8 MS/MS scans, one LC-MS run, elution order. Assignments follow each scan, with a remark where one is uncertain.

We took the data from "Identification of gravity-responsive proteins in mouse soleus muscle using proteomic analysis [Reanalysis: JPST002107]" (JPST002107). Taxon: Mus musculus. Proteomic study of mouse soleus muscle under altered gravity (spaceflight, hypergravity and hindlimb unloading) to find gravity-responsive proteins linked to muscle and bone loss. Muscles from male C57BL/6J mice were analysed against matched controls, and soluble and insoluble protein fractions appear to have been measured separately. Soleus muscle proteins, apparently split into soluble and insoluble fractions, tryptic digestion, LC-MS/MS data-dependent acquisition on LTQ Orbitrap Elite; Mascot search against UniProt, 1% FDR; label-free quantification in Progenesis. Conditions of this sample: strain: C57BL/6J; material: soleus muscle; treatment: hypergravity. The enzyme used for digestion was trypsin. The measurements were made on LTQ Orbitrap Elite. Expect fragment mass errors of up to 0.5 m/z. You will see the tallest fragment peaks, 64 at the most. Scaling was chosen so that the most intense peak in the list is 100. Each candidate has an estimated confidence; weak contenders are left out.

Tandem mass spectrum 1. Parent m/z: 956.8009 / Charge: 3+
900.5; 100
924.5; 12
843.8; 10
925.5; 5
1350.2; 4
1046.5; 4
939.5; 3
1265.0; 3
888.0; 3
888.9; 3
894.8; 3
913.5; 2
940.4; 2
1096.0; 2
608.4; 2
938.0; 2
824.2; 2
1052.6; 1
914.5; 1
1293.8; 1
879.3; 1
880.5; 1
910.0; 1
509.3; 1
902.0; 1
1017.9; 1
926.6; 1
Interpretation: GLP(ox)GPP(ox)GAVGPAGKDGEAGAQGAP(ox)GPAGPAGER [outside chance]
Precursor neutral mass: 2867.381 Da
What each peak is:
900.5; 100 "unassigned"
924.5; 12 "y10"
843.8; 10 "y29+++"
925.5; 5 "y10 isotope"
1350.2; 4 "unassigned"
1046.5; 4 "unassigned"
939.5; 3 "unassigned"
1265.0; 3 "y29++"
888.0; 3 "unassigned"
888.9; 3 "unassigned"
894.8; 3 "unassigned"
913.5; 2 "unassigned"
940.4; 2 "unassigned"
1096.0; 2 "unassigned"
608.4; 2 "b7"
938.0; 2 "unassigned"
824.2; 2 "unassigned"
1052.6; 1 "unassigned"
914.5; 1 "unassigned"
1293.8; 1 "unassigned"
879.3; 1 "unassigned"
880.5; 1 "unassigned"
910.0; 1 "unassigned"
509.3; 1 "unassigned"
902.0; 1 "unassigned"
1017.9; 1 "unassigned"
926.6; 1 "unassigned"

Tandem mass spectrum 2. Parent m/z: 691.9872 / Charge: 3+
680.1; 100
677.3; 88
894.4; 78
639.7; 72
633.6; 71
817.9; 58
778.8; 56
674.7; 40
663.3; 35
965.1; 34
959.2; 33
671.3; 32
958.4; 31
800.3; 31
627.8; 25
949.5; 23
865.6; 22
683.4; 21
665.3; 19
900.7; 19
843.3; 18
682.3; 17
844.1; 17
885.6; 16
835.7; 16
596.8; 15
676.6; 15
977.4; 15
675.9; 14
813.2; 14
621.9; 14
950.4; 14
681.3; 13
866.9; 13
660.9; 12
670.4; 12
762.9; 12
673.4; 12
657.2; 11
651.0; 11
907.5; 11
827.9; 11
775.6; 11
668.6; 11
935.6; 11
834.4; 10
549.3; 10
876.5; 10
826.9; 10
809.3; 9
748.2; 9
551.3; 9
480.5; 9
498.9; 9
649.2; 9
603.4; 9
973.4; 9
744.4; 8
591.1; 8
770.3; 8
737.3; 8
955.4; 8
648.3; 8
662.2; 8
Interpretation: SAETEKEMATMK(cam)EEFQK [uncertain] or SAETEKEMATMKE(cam)EFQK [outside chance] or SAETEKEMATM(cam)KEEFQK [outside chance]
The site of the modification is ambiguous.
Precursor neutral mass: 2072.940 Da
What each peak is, assuming the first:
680.1; 100 "y5"
677.3; 88 "unassigned"
894.4; 78 "y14++"
639.7; 72 "y15+++"
633.6; 71 "unassigned"
817.9; 58 "unassigned"
778.8; 56 "y12++"
674.7; 40 "unassigned"
663.3; 35 "y16+++ or y5-NH3"
965.1; 34 "unassigned"
959.2; 33 "unassigned"
671.3; 32 "unassigned"
958.4; 31 "y15++"
800.3; 31 "unassigned"
627.8; 25 "unassigned"
949.5; 23 "unassigned"
865.6; 22 "y6"
683.4; 21 "unassigned"
665.3; 19 "unassigned"
900.7; 19 "b15++"
843.3; 18 "y13++"
682.3; 17 "unassigned"
844.1; 17 "unassigned"
885.6; 16 "unassigned"
835.7; 16 "unassigned"
596.8; 15 "unassigned"
676.6; 15 "unassigned"
977.4; 15 "b9"
675.9; 14 "unassigned"
813.2; 14 "unassigned"
621.9; 14 "unassigned"
950.4; 14 "unassigned"
681.3; 13 "unassigned"
866.9; 13 "unassigned"
660.9; 12 "unassigned"
670.4; 12 "unassigned"
762.9; 12 "unassigned"
673.4; 12 "unassigned"
657.2; 11 "unassigned"
651.0; 11 "unassigned"
907.5; 11 "unassigned"
827.9; 11 "unassigned"
775.6; 11 "unassigned"
668.6; 11 "unassigned"
935.6; 11 "unassigned"
834.4; 10 "unassigned"
549.3; 10 "y8++"
876.5; 10 "unassigned"
826.9; 10 "b14++"
809.3; 9 "unassigned"
748.2; 9 "unassigned"
551.3; 9 "y4"
480.5; 9 "unassigned"
498.9; 9 "unassigned"
649.2; 9 "unassigned"
603.4; 9 "unassigned"
973.4; 9 "unassigned"
744.4; 8 "unassigned"
591.1; 8 "unassigned"
770.3; 8 "unassigned"
737.3; 8 "unassigned"
955.4; 8 "unassigned"
648.3; 8 "unassigned"
662.2; 8 "unassigned"

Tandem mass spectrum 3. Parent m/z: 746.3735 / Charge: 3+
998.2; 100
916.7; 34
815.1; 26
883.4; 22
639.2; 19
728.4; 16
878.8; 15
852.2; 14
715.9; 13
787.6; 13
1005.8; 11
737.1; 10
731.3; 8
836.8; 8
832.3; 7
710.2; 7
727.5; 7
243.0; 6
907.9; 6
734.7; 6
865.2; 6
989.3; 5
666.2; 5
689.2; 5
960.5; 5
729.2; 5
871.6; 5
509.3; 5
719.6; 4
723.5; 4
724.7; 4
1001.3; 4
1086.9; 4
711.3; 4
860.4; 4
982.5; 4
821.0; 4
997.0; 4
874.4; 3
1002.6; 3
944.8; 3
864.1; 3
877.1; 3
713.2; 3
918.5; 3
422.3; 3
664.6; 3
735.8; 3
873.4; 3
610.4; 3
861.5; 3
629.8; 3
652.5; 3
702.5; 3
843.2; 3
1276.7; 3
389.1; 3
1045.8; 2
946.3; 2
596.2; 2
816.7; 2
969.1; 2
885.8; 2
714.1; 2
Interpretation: (cam)-NAYEESLDQLETLKRENK [favoured]
Precursor neutral mass: 2236.099 Da
What each peak is:
998.2; 100 "y16++"
916.7; 34 "y15++"
815.1; 26 "unassigned"
883.4; 22 "unassigned"
639.2; 19 "unassigned"
728.4; 16 "unassigned"
878.8; 15 "unassigned"
852.2; 14 "y14++"
715.9; 13 "unassigned"
787.6; 13 "y6 or y13++"
1005.8; 11 "unassigned"
737.1; 10 "unassigned"
731.3; 8 "unassigned"
836.8; 8 "unassigned"
832.3; 7 "unassigned"
710.2; 7 "unassigned"
727.5; 7 "unassigned"
243.0; 6 "b2"
907.9; 6 "unassigned"
734.7; 6 "unassigned"
865.2; 6 "unassigned"
989.3; 5 "unassigned"
666.2; 5 "unassigned"
689.2; 5 "unassigned"
960.5; 5 "unassigned"
729.2; 5 "unassigned"
871.6; 5 "unassigned"
509.3; 5 "unassigned"
719.6; 4 "unassigned"
723.5; 4 "unassigned"
724.7; 4 "unassigned"
1001.3; 4 "unassigned"
1086.9; 4 "unassigned"
711.3; 4 "unassigned"
860.4; 4 "unassigned"
982.5; 4 "unassigned"
821.0; 4 "unassigned"
997.0; 4 "unassigned"
874.4; 3 "unassigned"
1002.6; 3 "unassigned"
944.8; 3 "unassigned"
864.1; 3 "unassigned"
877.1; 3 "unassigned"
713.2; 3 "unassigned"
918.5; 3 "unassigned"
422.3; 3 "unassigned"
664.6; 3 "unassigned"
735.8; 3 "unassigned"
873.4; 3 "unassigned"
610.4; 3 "unassigned"
861.5; 3 "unassigned"
629.8; 3 "unassigned"
652.5; 3 "unassigned"
702.5; 3 "unassigned"
843.2; 3 "unassigned"
1276.7; 3 "unassigned"
389.1; 3 "unassigned"
1045.8; 2 "unassigned"
946.3; 2 "unassigned"
596.2; 2 "unassigned"
816.7; 2 "unassigned"
969.1; 2 "unassigned"
885.8; 2 "unassigned"
714.1; 2 "unassigned"

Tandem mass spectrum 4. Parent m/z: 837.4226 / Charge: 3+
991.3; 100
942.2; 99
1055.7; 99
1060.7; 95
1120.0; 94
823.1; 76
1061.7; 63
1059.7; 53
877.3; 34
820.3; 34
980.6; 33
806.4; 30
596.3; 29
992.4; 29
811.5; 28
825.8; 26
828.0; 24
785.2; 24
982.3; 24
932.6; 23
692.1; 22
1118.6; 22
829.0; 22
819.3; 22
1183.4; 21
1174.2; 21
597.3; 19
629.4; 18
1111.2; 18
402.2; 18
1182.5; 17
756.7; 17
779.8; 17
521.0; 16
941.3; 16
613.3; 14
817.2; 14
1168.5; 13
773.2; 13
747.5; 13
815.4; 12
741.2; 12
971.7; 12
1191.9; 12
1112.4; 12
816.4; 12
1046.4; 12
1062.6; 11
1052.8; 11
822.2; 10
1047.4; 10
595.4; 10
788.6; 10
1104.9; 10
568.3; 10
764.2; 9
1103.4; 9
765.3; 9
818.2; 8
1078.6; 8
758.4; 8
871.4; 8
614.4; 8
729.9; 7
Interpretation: (cam)-TNEKVELQELNDRFANYIEK [uncertain] or TNE(cam)KVELQELNDRFANYIEK [outside chance] or TNEK(cam)VELQELNDRFANYIEK [outside chance]
The site of the modification is ambiguous.
Precursor neutral mass: 2509.246 Da
What each peak is, assuming the first:
991.3; 100 "y16++"
942.2; 99 "unassigned"
1055.7; 99 "unassigned"
1060.7; 95 "unassigned"
1120.0; 94 "y18++"
823.1; 76 "unassigned"
1061.7; 63 "unassigned"
1059.7; 53 "unassigned"
877.3; 34 "y14++"
820.3; 34 "y13++"
980.6; 33 "unassigned"
806.4; 30 "unassigned"
596.3; 29 "unassigned"
992.4; 29 "unassigned"
811.5; 28 "unassigned"
825.8; 26 "unassigned"
828.0; 24 "unassigned"
785.2; 24 "unassigned"
982.3; 24 "unassigned"
932.6; 23 "unassigned"
692.1; 22 "y11++"
1118.6; 22 "unassigned"
829.0; 22 "unassigned"
819.3; 22 "unassigned"
1183.4; 21 "unassigned"
1174.2; 21 "unassigned"
597.3; 19 "unassigned"
629.4; 18 "b5"
1111.2; 18 "unassigned"
402.2; 18 "b3"
1182.5; 17 "b19++"
756.7; 17 "y12++"
779.8; 17 "unassigned"
521.0; 16 "y8++"
941.3; 16 "unassigned"
613.3; 14 "unassigned"
817.2; 14 "unassigned"
1168.5; 13 "unassigned"
773.2; 13 "unassigned"
747.5; 13 "unassigned"
815.4; 12 "unassigned"
741.2; 12 "unassigned"
971.7; 12 "unassigned"
1191.9; 12 "unassigned"
1112.4; 12 "unassigned"
816.4; 12 "unassigned"
1046.4; 12 "unassigned"
1062.6; 11 "unassigned"
1052.8; 11 "unassigned"
822.2; 10 "unassigned"
1047.4; 10 "unassigned"
595.4; 10 "unassigned"
788.6; 10 "unassigned"
1104.9; 10 "unassigned"
568.3; 10 "unassigned"
764.2; 9 "unassigned"
1103.4; 9 "unassigned"
765.3; 9 "unassigned"
818.2; 8 "unassigned"
1078.6; 8 "unassigned"
758.4; 8 "b6"
871.4; 8 "b7"
614.4; 8 "unassigned"
729.9; 7 "unassigned"

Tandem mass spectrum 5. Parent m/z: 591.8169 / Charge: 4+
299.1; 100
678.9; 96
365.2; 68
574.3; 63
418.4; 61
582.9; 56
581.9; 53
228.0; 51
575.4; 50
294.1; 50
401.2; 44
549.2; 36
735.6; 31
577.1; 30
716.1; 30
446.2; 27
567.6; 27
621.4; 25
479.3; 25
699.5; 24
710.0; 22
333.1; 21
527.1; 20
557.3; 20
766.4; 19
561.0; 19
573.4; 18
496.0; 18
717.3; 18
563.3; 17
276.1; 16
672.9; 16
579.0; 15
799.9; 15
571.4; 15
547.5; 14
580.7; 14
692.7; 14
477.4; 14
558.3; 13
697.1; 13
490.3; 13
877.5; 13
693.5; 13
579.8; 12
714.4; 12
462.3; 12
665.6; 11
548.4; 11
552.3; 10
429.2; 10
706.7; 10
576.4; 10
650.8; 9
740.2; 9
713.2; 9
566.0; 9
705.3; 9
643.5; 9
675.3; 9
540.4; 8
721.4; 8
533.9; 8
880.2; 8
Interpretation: IHFGTTGKLASAD(cam)IETYLLEK [outside chance] or (cam)-IHFGTTGKLASADIETYLLEK [outside chance] or IHFGTTGK(cam)LASADIETYLLEK [outside chance] or IH(cam)FGTTGKLASADIETYLLEK [outside chance]
The site of the modification is ambiguous.
Precursor neutral mass: 2363.238 Da
What each peak is, assuming the first:
299.1; 100 "unassigned"
678.9; 96 "b13++"
365.2; 68 "unassigned"
574.3; 63 "unassigned"
418.4; 61 "unassigned"
582.9; 56 "unassigned"
581.9; 53 "unassigned"
228.0; 51 "b4++"
575.4; 50 "unassigned"
294.1; 50 "unassigned"
401.2; 44 "unassigned"
549.2; 36 "unassigned"
735.6; 31 "b14++"
577.1; 30 "unassigned"
716.1; 30 "unassigned"
446.2; 27 "unassigned"
567.6; 27 "unassigned"
621.4; 25 "unassigned"
479.3; 25 "unassigned"
699.5; 24 "unassigned"
710.0; 22 "unassigned"
333.1; 21 "unassigned"
527.1; 20 "unassigned"
557.3; 20 "b11++"
766.4; 19 "y6"
561.0; 19 "unassigned"
573.4; 18 "unassigned"
496.0; 18 "unassigned"
717.3; 18 "unassigned"
563.3; 17 "unassigned"
276.1; 16 "y2"
672.9; 16 "unassigned"
579.0; 15 "unassigned"
799.9; 15 "b15++"
571.4; 15 "unassigned"
547.5; 14 "unassigned"
580.7; 14 "unassigned"
692.7; 14 "unassigned"
477.4; 14 "unassigned"
558.3; 13 "unassigned"
697.1; 13 "unassigned"
490.3; 13 "unassigned"
877.5; 13 "y7-H2O"
693.5; 13 "unassigned"
579.8; 12 "unassigned"
714.4; 12 "b7"
462.3; 12 "unassigned"
665.6; 11 "unassigned"
548.4; 11 "unassigned"
552.3; 10 "unassigned"
429.2; 10 "unassigned"
706.7; 10 "unassigned"
576.4; 10 "unassigned"
650.8; 9 "unassigned"
740.2; 9 "unassigned"
713.2; 9 "unassigned"
566.0; 9 "unassigned"
705.3; 9 "unassigned"
643.5; 9 "unassigned"
675.3; 9 "unassigned"
540.4; 8 "unassigned"
721.4; 8 "unassigned"
533.9; 8 "unassigned"
880.2; 8 "unassigned"

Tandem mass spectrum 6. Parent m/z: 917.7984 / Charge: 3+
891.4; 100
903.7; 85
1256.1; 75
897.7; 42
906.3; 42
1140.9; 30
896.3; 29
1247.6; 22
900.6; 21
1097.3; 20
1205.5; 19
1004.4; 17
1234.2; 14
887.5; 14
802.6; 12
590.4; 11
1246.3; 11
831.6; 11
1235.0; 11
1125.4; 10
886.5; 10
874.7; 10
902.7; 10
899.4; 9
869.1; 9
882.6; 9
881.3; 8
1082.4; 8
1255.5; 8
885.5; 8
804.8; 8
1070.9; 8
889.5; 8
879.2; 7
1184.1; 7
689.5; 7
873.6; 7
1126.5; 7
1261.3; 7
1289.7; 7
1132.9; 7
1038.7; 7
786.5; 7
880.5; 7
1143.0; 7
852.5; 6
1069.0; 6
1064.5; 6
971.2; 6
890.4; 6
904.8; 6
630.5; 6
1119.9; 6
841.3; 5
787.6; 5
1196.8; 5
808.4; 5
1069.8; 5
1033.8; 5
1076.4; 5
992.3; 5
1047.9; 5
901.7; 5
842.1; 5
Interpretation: LQTESGEFSR(cit)QLDEKEALVSQLSR [uncertain] or LQTESGEFSRQ(deam)LDEKEALVSQLSR [outside chance]
The site of the modification is ambiguous.
Source protein: Myosin-2 (Myh2, G3UW82); Protein positions: 1287-1310; Precursor neutral mass: 2750.373 Da
What each peak is, assuming the first:
891.4; 100 "unassigned"
903.7; 85 "unassigned"
1256.1; 75 "y22++"
897.7; 42 "unassigned"
906.3; 42 "unassigned"
1140.9; 30 "y20++"
896.3; 29 "unassigned"
1247.6; 22 "unassigned"
900.6; 21 "unassigned"
1097.3; 20 "y19++"
1205.5; 19 "y21++"
1004.4; 17 "y17++"
1234.2; 14 "unassigned"
887.5; 14 "unassigned"
802.6; 12 "y7 or b14-H2O++"
590.4; 11 "y5"
1246.3; 11 "unassigned"
831.6; 11 "unassigned"
1235.0; 11 "unassigned"
1125.4; 10 "b20++"
886.5; 10 "unassigned"
874.7; 10 "unassigned"
902.7; 10 "unassigned"
899.4; 9 "unassigned"
869.1; 9 "unassigned"
882.6; 9 "unassigned"
881.3; 8 "unassigned"
1082.4; 8 "unassigned"
1255.5; 8 "unassigned"
885.5; 8 "unassigned"
804.8; 8 "unassigned"
1070.9; 8 "unassigned"
889.5; 8 "unassigned"
879.2; 7 "unassigned"
1184.1; 7 "unassigned"
689.5; 7 "unassigned"
873.6; 7 "y8"
1126.5; 7 "unassigned"
1261.3; 7 "unassigned"
1289.7; 7 "unassigned"
1132.9; 7 "unassigned"
1038.7; 7 "unassigned"
786.5; 7 "unassigned"
880.5; 7 "unassigned"
1143.0; 7 "unassigned"
852.5; 6 "unassigned"
1069.0; 6 "unassigned"
1064.5; 6 "unassigned"
971.2; 6 "unassigned"
890.4; 6 "unassigned"
904.8; 6 "unassigned"
630.5; 6 "unassigned"
1119.9; 6 "unassigned"
841.3; 5 "unassigned"
787.6; 5 "unassigned"
1196.8; 5 "unassigned"
808.4; 5 "y14++"
1069.8; 5 "unassigned"
1033.8; 5 "unassigned"
1076.4; 5 "unassigned"
992.3; 5 "unassigned"
1047.9; 5 "unassigned"
901.7; 5 "unassigned"
842.1; 5 "unassigned"

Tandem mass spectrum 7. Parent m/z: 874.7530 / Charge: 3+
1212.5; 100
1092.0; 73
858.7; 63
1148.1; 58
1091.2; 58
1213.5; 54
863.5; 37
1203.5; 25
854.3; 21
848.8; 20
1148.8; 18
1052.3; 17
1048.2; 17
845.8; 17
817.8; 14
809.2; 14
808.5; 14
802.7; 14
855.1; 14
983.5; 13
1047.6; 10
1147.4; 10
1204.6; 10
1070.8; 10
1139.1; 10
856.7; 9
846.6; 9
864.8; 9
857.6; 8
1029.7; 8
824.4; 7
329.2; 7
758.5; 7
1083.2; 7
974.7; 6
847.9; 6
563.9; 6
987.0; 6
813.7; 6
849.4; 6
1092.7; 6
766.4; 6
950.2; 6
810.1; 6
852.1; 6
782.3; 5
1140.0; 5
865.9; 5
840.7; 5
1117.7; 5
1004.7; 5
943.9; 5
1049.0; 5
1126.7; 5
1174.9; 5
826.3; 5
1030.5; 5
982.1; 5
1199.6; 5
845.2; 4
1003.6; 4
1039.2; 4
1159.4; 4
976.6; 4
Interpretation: AQELSEW(diox)IHQLESEKFDLMEK [favoured]
Precursor neutral mass: 2621.237 Da
What each peak is:
1212.5; 100 "y19++"
1092.0; 73 "unassigned"
858.7; 63 "unassigned"
1148.1; 58 "unassigned"
1091.2; 58 "y17++"
1213.5; 54 "unassigned"
863.5; 37 "unassigned"
1203.5; 25 "unassigned"
854.3; 21 "unassigned"
848.8; 20 "unassigned"
1148.8; 18 "unassigned"
1052.3; 17 "b17++"
1048.2; 17 "unassigned"
845.8; 17 "unassigned"
817.8; 14 "y13++"
809.2; 14 "unassigned"
808.5; 14 "y13-H2O++ or y19+++"
802.7; 14 "unassigned"
855.1; 14 "unassigned"
983.5; 13 "unassigned"
1047.6; 10 "y16++"
1147.4; 10 "y18++"
1204.6; 10 "unassigned"
1070.8; 10 "unassigned"
1139.1; 10 "unassigned"
856.7; 9 "unassigned"
846.6; 9 "unassigned"
864.8; 9 "unassigned"
857.6; 8 "unassigned"
1029.7; 8 "unassigned"
824.4; 7 "unassigned"
329.2; 7 "b3"
758.5; 7 "unassigned"
1083.2; 7 "unassigned"
974.7; 6 "unassigned"
847.9; 6 "unassigned"
563.9; 6 "unassigned"
987.0; 6 "unassigned"
813.7; 6 "unassigned"
849.4; 6 "unassigned"
1092.7; 6 "unassigned"
766.4; 6 "unassigned"
950.2; 6 "unassigned"
810.1; 6 "unassigned"
852.1; 6 "unassigned"
782.3; 5 "y6"
1140.0; 5 "unassigned"
865.9; 5 "unassigned"
840.7; 5 "unassigned"
1117.7; 5 "unassigned"
1004.7; 5 "unassigned"
943.9; 5 "unassigned"
1049.0; 5 "unassigned"
1126.7; 5 "unassigned"
1174.9; 5 "unassigned"
826.3; 5 "unassigned"
1030.5; 5 "unassigned"
982.1; 5 "unassigned"
1199.6; 5 "unassigned"
845.2; 4 "unassigned"
1003.6; 4 "unassigned"
1039.2; 4 "unassigned"
1159.4; 4 "unassigned"
976.6; 4 "unassigned"

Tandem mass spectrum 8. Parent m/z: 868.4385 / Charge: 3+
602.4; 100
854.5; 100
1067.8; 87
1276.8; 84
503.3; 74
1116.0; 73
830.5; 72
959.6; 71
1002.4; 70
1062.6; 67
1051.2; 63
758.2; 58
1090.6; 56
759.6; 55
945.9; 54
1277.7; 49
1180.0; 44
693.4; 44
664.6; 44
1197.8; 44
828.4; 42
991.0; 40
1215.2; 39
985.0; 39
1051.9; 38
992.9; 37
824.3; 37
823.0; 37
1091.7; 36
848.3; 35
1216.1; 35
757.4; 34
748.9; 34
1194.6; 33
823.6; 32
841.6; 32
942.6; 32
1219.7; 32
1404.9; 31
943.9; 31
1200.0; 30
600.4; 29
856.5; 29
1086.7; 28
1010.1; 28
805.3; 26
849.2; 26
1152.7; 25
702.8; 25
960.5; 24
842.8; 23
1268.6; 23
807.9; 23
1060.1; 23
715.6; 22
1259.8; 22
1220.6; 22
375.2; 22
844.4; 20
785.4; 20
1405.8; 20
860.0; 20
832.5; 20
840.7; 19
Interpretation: KK(carb)LETDISQIQGEMEDIVQEAR [outside chance] or K(carb)KLETDISQIQGEMEDIVQEAR [outside chance] or (carb)-KKLETDISQIQGEMEDIVQEAR [outside chance]
The site of the modification is ambiguous.
Precursor neutral mass: 2602.294 Da
What each peak is, assuming the first:
602.4; 100 "y5"
854.5; 100 "unassigned"
1067.8; 87 "unassigned"
1276.8; 84 "y11"
503.3; 74 "y4"
1116.0; 73 "unassigned"
830.5; 72 "y7"
959.6; 71 "y8"
1002.4; 70 "unassigned"
1062.6; 67 "unassigned"
1051.2; 63 "b18++"
758.2; 58 "unassigned"
1090.6; 56 "y9"
759.6; 55 "y13++"
945.9; 54 "unassigned"
1277.7; 49 "y11 isotope"
1180.0; 44 "b20++"
693.4; 44 "unassigned"
664.6; 44 "b11++"
1197.8; 44 "unassigned"
828.4; 42 "unassigned"
991.0; 40 "unassigned"
1215.2; 39 "b21++"
985.0; 39 "unassigned"
1051.9; 38 "unassigned"
992.9; 37 "unassigned"
824.3; 37 "unassigned"
823.0; 37 "b14++"
1091.7; 36 "y9 isotope"
848.3; 35 "unassigned"
1216.1; 35 "unassigned"
757.4; 34 "b13++"
748.9; 34 "unassigned"
1194.6; 33 "unassigned"
823.6; 32 "y14++"
841.6; 32 "unassigned"
942.6; 32 "unassigned"
1219.7; 32 "y10"
1404.9; 31 "y12"
943.9; 31 "unassigned"
1200.0; 30 "unassigned"
600.4; 29 "b10++"
856.5; 29 "unassigned"
1086.7; 28 "b9"
1010.1; 28 "unassigned"
805.3; 26 "unassigned"
849.2; 26 "unassigned"
1152.7; 25 "y20++"
702.8; 25 "y12++"
960.5; 24 "y8 isotope"
842.8; 23 "unassigned"
1268.6; 23 "unassigned"
807.9; 23 "unassigned"
1060.1; 23 "unassigned"
715.6; 22 "y6"
1259.8; 22 "unassigned"
1220.6; 22 "y10 isotope"
375.2; 22 "y3"
844.4; 20 "unassigned"
785.4; 20 "unassigned"
1405.8; 20 "y12 isotope"
860.0; 20 "unassigned"
832.5; 20 "unassigned"
840.7; 19 "unassigned"